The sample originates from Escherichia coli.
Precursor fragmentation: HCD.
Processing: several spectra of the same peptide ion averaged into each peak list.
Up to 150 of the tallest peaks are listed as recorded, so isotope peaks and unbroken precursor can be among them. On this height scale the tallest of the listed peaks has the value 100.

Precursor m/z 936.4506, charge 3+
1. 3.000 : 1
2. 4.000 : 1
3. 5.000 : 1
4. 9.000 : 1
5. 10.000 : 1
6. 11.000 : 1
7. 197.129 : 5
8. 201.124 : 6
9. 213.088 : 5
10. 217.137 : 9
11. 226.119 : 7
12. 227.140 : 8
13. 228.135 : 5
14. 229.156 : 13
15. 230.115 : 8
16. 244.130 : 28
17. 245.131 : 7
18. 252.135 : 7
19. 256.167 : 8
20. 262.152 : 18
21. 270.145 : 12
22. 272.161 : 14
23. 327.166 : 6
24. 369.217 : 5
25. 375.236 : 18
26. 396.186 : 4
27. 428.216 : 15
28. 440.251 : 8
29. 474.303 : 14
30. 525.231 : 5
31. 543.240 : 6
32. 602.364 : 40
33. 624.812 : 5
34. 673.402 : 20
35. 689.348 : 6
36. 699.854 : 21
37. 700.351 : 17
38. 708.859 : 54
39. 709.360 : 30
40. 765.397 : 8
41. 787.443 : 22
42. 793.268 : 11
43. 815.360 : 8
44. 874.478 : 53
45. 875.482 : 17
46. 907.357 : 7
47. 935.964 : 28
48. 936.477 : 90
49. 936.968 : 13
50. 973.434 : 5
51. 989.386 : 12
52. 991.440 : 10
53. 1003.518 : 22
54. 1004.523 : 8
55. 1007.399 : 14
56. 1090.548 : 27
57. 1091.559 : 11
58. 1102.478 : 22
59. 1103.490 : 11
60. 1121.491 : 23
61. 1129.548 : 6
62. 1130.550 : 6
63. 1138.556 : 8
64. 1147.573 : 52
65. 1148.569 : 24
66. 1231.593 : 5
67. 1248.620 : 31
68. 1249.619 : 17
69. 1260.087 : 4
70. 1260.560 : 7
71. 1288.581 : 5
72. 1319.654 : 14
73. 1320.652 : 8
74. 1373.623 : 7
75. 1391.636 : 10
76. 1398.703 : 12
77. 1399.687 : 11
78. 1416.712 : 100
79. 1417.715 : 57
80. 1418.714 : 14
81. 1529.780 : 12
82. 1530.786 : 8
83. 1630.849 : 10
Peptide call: SAIPMGC(gsh)VLTLPATGSESNAGAVISR
Chance of being right: 99%
Lower-ranked matches: none
PTMs: glutathionylation on C7; Formula: C115H195N33O42S3; Monoisotopic mass: 2806.3300 Da; Share of listed intensity explained: 69%; Backbone bonds with an ion: 17 of 25; Protein: NADPH-dependent aldehyde reductase YqhD (yqhD, Q46856); Position in protein: 129-154; Species: Escherichia coli; Residues the ladder does not order: S1-I3, M5-L9, G21-A22, S25-R26
Assigned peaks: 1416.712 = y(15), 1417.715 = y(15) isotope, 708.859 = y(15) 2+, 874.478 = y(9), 1147.573 = y(12), 602.364 = y(6), 1248.620 = y(13), 709.360 = y(15) 2+ isotope, 1090.548 = y(11), 1148.569 = y(12) isotope, 1003.518 = y(10), 787.443 = y(8), 699.854 = y(15)-H2O 2+, 673.402 = y(7), 375.236 = y(3), 262.152 = y(2), 875.482 = y(9) isotope, 700.351 = y(15)-H2O 2+ isotope, 1249.619 = y(13) isotope, 1418.714 = y(15) 2nd isotope, 474.303 = y(4), 1319.654 = y(14), 272.161 = b(3), 270.145 = PAT internal, 1398.703 = y(15)-H2O, 1529.780 = y(16), 1399.687 = y(15)-NH3, 1091.559 = y(11) isotope, 793.268 = PMGC(gsh)V internal, 1630.849 = y(17), 1391.636 = b(11), 230.115 = ATG internal, 1004.523 = y(10) isotope, 1530.786 = y(16) isotope, 1320.652 = y(14) isotope, 765.397 = y(16) 2+, 1373.623 = b(11)-H2O, 252.135 = PAT-H2O internal, 543.240 = PATGSE internal, 1130.550 = y(12)-NH3, 201.124 = IS internal, 327.166 = PATG internal, 1231.593 = y(13)-NH3, 369.217 = b(4), 624.812 = y(13) 2+, 228.135 = GAV internal, 1260.087 = y(23)-NH3 2+